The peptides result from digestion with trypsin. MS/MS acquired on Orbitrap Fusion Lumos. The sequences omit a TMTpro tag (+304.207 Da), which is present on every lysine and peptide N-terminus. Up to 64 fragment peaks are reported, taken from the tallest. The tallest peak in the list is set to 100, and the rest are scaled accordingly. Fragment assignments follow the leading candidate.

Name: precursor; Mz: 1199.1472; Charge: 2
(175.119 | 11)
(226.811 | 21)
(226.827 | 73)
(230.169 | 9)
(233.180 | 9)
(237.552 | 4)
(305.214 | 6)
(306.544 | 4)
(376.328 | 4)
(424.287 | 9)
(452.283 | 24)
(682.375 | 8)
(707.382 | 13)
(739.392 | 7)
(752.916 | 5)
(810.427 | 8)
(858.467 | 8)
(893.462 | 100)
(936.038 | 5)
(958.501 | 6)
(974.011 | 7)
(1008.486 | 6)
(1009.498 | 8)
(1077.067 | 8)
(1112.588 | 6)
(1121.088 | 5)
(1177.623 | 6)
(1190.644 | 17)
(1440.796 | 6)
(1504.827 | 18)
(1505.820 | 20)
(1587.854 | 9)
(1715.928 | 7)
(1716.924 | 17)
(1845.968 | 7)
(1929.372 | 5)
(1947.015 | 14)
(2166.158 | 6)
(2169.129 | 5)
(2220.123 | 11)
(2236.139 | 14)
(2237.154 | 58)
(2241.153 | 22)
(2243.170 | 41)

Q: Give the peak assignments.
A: 175.12 is y1, 707.38 is y6, 893.46 is y7, 1008.49 is y8, 1440.80 is y9, 1587.85 is y10, 1715.93 is y12, 858.47 is y12^2, 452.28 is b1, 682.38 is b3, 739.39 is b4, 810.43 is b5, 1504.83 is b8, 752.92 is b8^2, 424.29 is a1, 1190.64 is prec-NH3^2, 305.21 is intact tag, 1505.82 is b8 13C

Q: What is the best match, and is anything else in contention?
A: FTEGAFKDWGYQLAR
Confidence: firm, 99%